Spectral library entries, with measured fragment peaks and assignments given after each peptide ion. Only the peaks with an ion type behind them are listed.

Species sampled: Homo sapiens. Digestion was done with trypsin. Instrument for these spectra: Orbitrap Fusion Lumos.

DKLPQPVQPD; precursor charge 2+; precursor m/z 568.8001
Masse 134.045, Int. 4 <y1>
Masse 169.133, Int. 4 <internal PV-CO>
Masse 197.128, Int. 4 <internal PV>
Masse 226.118, Int. 12 <b2-H2O>
Masse 231.097, Int. 100 <y2>
Masse 244.128, Int. 6 <b2>
Masse 325.186, Int. 22 <internal QPV>
Masse 339.202, Int. 7 <b3-H2O>
Masse 340.190, Int. 2 <b6++>
Masse 341.145, Int. 8 <y3-H2O>
Masse 342.129, Int. 3 <y3-NH3>
Masse 357.213, Int. 9 <b3>
Masse 359.155, Int. 3 <y3>
Masse 422.239, Int. 5 <internal PQPV>
Masse 538.248, Int. 3 <y5-NH3>
Masse 550.298, Int. 9 <internal PQPVQ>
Masse 554.331, Int. 2 <a5>
Masse 555.276, Int. 10 <y5>
Masse 565.296, Int. 4 <b5-NH3>
Masse 582.324, Int. 18 <b5>
Masse 778.445, Int. 8 <b7>
Masse 780.383, Int. 2 <y7>
Masse 888.490, Int. 5 <b8-H2O>
Masse 889.484, Int. 5 <b8-NH3>
Masse 906.504, Int. 24 <b8>
Est. probability: 99%

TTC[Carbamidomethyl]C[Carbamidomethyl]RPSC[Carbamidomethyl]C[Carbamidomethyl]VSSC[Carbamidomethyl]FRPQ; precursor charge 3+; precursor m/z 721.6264
Masse 133.043, Int. 22 <imm. C(cam)>
Masse 175.108, Int. 23 <a2>
Masse 185.092, Int. 5 <b2-H2O>
Masse 203.103, Int. 18 <b2>
Masse 244.129, Int. 11 <y2>
Masse 345.122, Int. 6 <b3-H2O>
Masse 354.168, Int. 4 <y5++>
Masse 400.231, Int. 4 <y3>
Masse 512.194, Int. 4 <b8++>
Masse 547.298, Int. 16 <y4>
Masse 578.213, Int. 5 <internal TC[Carbamidomethyl]C[Carbamidomethyl]R>
Masse 583.200, Int. 3 <b9-H2O++>
Masse 592.210, Int. 11 <b9++>
Masse 641.745, Int. 3 <b10++>
Masse 679.265, Int. 10 <b5>
Masse 707.329, Int. 18 <y5>
Masse 794.361, Int. 36 <y6>
Masse 820.859, Int. 7 <y13++>
Masse 881.393, Int. 100 <y7>
Masse 892.367, Int. 3 <y14-NH3++>
Masse 900.873, Int. 20 <y14++>
Masse 960.371, Int. 8 <b15++>
Masse 971.884, Int. 4 <y15-H2O++>
Masse 972.377, Int. 7 <y15-NH3++>
Masse 980.462, Int. 16 <y8>
Masse 980.889, Int. 66 <y15++>
Masse 1023.383, Int. 7 <b8>
Masse 1031.412, Int. 9 <y16++>
Masse 1140.496, Int. 7 <y9>
Masse 1183.411, Int. 5 <b9>
Masse 1254.484, Int. 3 <a10>
Masse 1282.478, Int. 3 <b10>
Est. probability: 99%